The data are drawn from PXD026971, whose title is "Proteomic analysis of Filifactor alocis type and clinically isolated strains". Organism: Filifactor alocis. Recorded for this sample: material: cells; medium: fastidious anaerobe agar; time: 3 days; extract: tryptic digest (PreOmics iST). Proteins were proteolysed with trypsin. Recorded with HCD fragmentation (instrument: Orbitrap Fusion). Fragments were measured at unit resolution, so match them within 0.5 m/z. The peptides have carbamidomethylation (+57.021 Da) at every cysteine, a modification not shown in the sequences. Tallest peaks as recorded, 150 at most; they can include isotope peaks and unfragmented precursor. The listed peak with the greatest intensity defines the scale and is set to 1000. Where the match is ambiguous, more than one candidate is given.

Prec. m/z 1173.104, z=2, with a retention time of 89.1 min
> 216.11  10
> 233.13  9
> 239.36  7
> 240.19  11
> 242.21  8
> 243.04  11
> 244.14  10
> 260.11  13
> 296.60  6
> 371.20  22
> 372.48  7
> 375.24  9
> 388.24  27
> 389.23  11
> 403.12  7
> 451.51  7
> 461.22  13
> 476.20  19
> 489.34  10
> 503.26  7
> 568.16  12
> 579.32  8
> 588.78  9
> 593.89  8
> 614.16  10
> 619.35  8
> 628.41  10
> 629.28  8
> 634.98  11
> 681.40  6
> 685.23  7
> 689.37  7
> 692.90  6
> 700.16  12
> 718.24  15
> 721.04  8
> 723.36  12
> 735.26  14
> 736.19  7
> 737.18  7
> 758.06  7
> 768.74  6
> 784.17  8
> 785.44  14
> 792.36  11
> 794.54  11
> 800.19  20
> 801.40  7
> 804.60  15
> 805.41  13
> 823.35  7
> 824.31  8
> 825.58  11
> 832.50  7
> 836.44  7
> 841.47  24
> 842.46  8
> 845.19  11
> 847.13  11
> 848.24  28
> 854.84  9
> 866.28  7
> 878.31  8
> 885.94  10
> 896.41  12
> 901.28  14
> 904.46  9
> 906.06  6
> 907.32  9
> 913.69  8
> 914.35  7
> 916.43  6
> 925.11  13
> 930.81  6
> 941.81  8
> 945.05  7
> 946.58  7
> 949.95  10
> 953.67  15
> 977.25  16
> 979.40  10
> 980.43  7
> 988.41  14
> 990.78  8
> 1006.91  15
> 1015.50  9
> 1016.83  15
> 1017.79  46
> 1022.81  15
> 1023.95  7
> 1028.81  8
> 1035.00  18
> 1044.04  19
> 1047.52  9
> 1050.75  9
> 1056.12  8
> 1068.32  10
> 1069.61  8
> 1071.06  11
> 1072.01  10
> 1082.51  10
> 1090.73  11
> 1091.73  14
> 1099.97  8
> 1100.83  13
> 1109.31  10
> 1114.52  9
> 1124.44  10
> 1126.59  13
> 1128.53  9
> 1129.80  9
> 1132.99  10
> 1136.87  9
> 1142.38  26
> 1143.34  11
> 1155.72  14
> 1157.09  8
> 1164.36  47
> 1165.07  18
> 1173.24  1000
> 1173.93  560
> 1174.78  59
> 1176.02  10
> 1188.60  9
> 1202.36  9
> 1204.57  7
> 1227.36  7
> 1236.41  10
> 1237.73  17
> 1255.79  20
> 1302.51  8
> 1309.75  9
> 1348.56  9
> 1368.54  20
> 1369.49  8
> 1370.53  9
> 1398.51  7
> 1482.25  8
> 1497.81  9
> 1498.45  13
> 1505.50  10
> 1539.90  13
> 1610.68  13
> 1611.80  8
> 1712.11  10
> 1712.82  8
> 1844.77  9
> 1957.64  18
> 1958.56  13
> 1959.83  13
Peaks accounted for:
- 260.11: y2 +LK
- 388.24: y3 +Q
- 503.26: y4 +D
- 735.26: y6 +TM
- 848.24: y7 +L
- 977.25: y8 +E
- 785.44: b7
- 1142.38: b11
- 1368.54: b13 +II
- 1610.68: b15 +EL
- 1957.64: b18 +TMD
- 243.04: y2-NH3
- 568.16: b5-NH3
- 824.31: b8-H2O
- 1124.44: b11-H2O
- 1164.36: precursor-H2O 2+
- 736.19: y6 M+1
- 1143.34: b11 M+1
- 1369.49: b13 M+1
- 1611.80: b15 M+1
- 1958.56: b18 M+1
Possible identities: {"VRESLEAGGNEIIELTMDQLK": "probable, 90%"}
Chemical formula: C99H169N27O36S | Bonds covered: 8 of 20 | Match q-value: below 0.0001 | Neutral mass: 2344.193 Da | Residues the ladder does not order: V1-A7, G8-E11, T16-M17, L20-K21